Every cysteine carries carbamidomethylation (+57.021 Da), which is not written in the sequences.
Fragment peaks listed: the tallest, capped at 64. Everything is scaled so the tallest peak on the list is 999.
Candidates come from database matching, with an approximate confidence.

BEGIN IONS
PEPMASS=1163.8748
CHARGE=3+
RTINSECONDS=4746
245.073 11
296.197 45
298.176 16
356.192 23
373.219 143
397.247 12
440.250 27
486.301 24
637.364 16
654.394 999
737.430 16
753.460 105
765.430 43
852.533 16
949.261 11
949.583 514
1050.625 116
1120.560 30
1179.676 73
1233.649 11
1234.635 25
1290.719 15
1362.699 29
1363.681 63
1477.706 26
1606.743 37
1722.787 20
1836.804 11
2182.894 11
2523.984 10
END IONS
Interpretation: SVASLLGHPEELEDEDDDDDEETPVVPALPTR
Probability correct: 0.90
Other contenders: none found
Mods: none | Chemical formula: C147H229N37O61 | Matched intensity: 94% | Cleavages seen: 15 of 31 | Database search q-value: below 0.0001 | Species: Sordaria macrospora | Precursor neutral mass: 3488.603 Da | Residues whose order the peaks leave open: S1-H8, P9-E11, D18-E21, P27-A28, P30-R32
Fragment ions:
PVV internal: 296.197
TPV internal: 298.176
y3-NH3+: 356.192
y3+: 373.219
TPVV internal: 397.247
b5-H2O+: 440.250
y4+: 486.301
y6-NH3+: 637.364
y6+: 654.394
a8+: 737.430
y7+: 753.460
b8+: 765.430
y8+: 852.533
y9+: 949.583
y10+: 1050.625
b11+: 1120.560
y11+: 1179.676
b12+: 1233.649
y12-H2O+: 1290.719
b13+: 1362.699
b14+: 1477.706
b15+: 1606.743
b17+: 1836.804

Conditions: Sample source (organism): Sordaria macrospora. Sample details: strain: R19027 (wild type); genotype: wild type; genome: PRJNA391581; material: mycelium; time: 7 days; medium: BMM liquid medium; method: trypsin digestion, pH 8. For digestion, trypsin was used.